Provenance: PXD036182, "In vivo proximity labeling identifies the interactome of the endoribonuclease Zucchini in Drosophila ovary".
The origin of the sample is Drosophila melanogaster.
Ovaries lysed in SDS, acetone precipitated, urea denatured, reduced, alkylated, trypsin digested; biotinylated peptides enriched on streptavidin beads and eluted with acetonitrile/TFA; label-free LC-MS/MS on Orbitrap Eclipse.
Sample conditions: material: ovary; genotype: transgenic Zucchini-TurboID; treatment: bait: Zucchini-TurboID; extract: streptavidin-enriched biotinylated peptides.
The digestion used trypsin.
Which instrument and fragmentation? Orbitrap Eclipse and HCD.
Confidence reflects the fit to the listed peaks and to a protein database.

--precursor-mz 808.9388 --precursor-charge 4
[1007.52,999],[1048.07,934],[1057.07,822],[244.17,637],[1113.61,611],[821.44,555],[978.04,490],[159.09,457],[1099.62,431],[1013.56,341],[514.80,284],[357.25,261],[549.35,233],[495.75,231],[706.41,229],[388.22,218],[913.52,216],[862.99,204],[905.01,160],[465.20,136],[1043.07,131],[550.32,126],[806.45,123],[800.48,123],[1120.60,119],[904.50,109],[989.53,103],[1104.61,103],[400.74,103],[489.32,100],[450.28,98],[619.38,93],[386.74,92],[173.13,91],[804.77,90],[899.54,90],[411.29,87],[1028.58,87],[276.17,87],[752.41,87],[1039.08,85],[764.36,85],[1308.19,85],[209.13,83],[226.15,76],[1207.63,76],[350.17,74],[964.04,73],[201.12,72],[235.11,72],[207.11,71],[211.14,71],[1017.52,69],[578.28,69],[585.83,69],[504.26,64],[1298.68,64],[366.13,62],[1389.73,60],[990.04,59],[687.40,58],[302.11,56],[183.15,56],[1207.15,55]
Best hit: [Carbamidomethyl]-FVIRNIVEAAAVRDITEASIWDSYVLPK - tentative
Observed mass: 3231.726 Da
Fragment annotation:
immonium W 159.09
SI-CO internal 173.13
LP-CO internal 183.15
SI internal 201.12
LP internal 211.14
y2-H2O+ 226.15
y2+ 244.17
a2+ 276.17
WD internal 302.11
SYV internal 350.17
y3+ 357.25
DSY internal 366.13
b6++ 400.74
b7++ 450.28
DSYV internal 465.20
y8-NH3++ 495.75
y8++ 504.26
b8++ 514.80
b9++ 550.32
b10++ 585.83
y5+ 619.38
b5+ 687.40
y6+ 706.41
b6+ 800.48
b21+++ 804.77
b14++ 806.45
y7+ 821.44
b15++ 862.99
b7+ 899.54
b16-H2O++ 904.50
b16-H2O++ M+1 905.01
b16++ 913.52
b17++ 978.04
y8+ 1007.52
b18++ 1013.56
b8+ 1028.58
b19-H2O++ 1048.07
b19++ 1057.07
b9+ 1099.62
b20-H2O++ 1104.61
b20++ 1113.61
y9+ 1120.60
y10+ 1207.63
b23-H2O++ 1298.68